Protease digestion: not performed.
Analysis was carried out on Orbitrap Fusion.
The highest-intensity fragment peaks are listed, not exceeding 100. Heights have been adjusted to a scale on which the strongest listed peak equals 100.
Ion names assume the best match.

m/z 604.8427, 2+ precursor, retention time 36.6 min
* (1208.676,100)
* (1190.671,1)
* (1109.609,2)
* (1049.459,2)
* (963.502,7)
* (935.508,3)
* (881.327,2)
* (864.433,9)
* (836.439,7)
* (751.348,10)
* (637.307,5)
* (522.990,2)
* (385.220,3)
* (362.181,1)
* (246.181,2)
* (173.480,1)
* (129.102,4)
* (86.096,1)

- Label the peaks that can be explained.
  86.096 L/I immonium
246.181 y2
385.220 b3
637.307 b5
751.348 b6
836.439 a7
864.433 b7
935.508 a8
963.502 b8
1208.676 parent

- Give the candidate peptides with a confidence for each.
  RLDHDNIVKV (confidence 99%)

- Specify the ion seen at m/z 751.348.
  m/z 751.348 is b6: the first 6 residues (RLDHDN), charge 1+.